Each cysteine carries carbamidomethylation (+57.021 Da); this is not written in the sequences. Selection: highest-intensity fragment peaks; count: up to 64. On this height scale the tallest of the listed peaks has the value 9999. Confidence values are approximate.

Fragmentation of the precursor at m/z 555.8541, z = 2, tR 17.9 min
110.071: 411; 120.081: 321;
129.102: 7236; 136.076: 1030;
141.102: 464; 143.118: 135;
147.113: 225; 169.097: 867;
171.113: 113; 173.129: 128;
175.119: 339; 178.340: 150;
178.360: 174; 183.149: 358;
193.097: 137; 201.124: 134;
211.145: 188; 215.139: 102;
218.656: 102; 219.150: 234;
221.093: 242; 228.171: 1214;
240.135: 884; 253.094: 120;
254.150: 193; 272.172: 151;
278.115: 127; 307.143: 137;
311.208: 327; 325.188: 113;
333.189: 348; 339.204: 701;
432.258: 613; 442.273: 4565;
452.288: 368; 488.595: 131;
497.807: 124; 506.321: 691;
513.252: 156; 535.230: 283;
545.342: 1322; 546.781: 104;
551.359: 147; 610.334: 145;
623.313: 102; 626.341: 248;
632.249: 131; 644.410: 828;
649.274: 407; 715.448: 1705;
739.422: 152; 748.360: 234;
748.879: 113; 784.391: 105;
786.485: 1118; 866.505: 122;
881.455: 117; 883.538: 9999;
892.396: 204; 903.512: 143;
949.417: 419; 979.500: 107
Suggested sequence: VKPAAVIVGTR (secure)
Elemental formula: C50H91N15O13; Calculated mass: 1109.6921 Da; Bond coverage: 9 of 10; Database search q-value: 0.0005; Measured neutral mass: 1109.694 Da; Residues whose order the peaks leave open: G9-T10
Peak assignments: 883.538 y9, 442.273 y9 2+, 715.448 y7, 545.342 y5, 228.171 b2, 786.485 y8, 240.135 int PAA, 169.097 int PA, 644.410 y6, 339.204 int PAAV, 506.321 y10 2+, 432.258 y4, 141.102 int PA-CO, 452.288 int PAAVI, 333.189 y3, 175.119 y1, 211.145 b2-NH3, 551.359 int PAAVIV, 143.118 int AV-CO, 497.807 y10-NH3 2+, 866.505 y9-NH3, 171.113 int AV

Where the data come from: Source organism: Arabidopsis thaliana. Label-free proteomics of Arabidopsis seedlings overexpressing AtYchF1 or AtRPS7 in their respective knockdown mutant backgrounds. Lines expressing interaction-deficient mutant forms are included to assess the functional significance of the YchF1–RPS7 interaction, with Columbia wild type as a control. The sample: material: whole seedlings; time: 11 days old. Proteins were subjected to digestion with trypsin. Recorded with HCD fragmentation (instrument: Orbitrap Fusion Lumos).